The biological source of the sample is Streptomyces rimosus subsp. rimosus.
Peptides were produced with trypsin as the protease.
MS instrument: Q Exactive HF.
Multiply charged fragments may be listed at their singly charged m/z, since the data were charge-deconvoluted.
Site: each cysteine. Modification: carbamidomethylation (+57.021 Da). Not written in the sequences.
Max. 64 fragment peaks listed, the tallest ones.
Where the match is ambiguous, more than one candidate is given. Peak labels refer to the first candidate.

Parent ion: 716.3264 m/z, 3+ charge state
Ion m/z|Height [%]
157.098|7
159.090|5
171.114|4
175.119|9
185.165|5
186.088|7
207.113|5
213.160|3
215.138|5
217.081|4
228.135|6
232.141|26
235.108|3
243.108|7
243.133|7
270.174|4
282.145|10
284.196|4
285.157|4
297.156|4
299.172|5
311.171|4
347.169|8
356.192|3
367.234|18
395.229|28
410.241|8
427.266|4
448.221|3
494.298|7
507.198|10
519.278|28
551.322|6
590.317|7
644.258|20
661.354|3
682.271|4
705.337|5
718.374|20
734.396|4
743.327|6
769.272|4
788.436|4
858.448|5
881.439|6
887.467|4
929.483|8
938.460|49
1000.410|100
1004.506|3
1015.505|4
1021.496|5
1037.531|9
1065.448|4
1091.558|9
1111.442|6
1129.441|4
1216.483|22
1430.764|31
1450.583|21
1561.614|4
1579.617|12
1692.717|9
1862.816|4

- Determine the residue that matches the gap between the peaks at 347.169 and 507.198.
  Gap: 160.029 | Match: cysteine (C) with carbamidomethylation | Residue mass: 160.031

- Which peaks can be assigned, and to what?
  y8 at 1000.410; y2 at 232.141; y10 at 1216.483; y12 at 1450.583; y5 at 644.258; y13 at 1579.617; y4 at 507.198; y14 at 1692.717; y1 at 175.119; y3 at 347.169; b2 at 157.098; int(GQ) at 186.088; int(GQG) at 243.108; int(LE) at 243.133; b6-NH3 at 551.322; y6 at 743.327; y9-H2O at 1111.442; int(QGL) at 299.172; int(LE-CO) at 215.138; int(SF-CO) at 207.113; int(ES) at 217.081; int(PCVHCN[Deamidated]) at 769.272; b3 at 285.157; y13-H2O at 1561.614; int(GL) at 171.114; y16 at 1862.816; int(GLL) at 284.196; y9 at 1129.441; int(GQGL) at 356.192; int(SF) at 235.108

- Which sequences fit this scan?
  VGQGLLESFSEPCVHCN[Deamidated]GR
Certainty: almost certain

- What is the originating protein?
  Ribonuclease E (rne, A0ABY3Z6B9), residues 989 to 1007.

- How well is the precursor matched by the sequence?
  The theoretical m/z is 716.3263, which gives an error of +0.1 ppm.